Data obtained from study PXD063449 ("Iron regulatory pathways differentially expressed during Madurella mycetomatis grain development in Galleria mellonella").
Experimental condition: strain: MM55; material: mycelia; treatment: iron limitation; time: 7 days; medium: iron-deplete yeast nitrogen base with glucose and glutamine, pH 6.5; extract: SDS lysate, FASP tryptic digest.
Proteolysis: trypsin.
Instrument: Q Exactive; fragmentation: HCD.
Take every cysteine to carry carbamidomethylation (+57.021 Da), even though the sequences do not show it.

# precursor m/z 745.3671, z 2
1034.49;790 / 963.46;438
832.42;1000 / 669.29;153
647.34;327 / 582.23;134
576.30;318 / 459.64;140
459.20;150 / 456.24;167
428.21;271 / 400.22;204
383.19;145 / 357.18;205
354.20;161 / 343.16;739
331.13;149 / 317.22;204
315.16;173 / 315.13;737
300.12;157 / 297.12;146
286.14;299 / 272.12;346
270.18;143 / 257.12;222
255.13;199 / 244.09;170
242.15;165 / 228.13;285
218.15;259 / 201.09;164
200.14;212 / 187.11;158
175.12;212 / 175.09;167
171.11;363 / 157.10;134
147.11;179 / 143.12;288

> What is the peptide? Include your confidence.
ADVGIAMGQAGSDVAK
Est. probability: 0.98
Alternatives: none in contention

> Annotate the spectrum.
GI-28 internal = 143.12; y1 = 147.11; VG internal = 157.10; GI internal = 171.11; y2-18 = 200.14; y2 = 218.15; GIA internal = 242.15; GQA internal = 257.12; VGI internal = 270.18; DVG internal = 272.12; b3 = 286.14; y3 = 317.22; AGSD internal = 331.13; b4 = 343.16; b5 = 456.24; y6 = 576.30; y7 = 647.34; y9 = 832.42; y10 = 963.46; y11 = 1034.49

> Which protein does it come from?
P-type Na(+) transporter (MMYC01_201917, A0A175WBZ4), residues 760 to 775.

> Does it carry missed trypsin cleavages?
There are none.

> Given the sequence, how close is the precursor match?
Referenced to the computed m/z of 745.3694, the error is -3.1 ppm.

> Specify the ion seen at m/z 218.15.
At m/z 218.15: y2, corresponding to the last 2 residues (AK), charge 1+.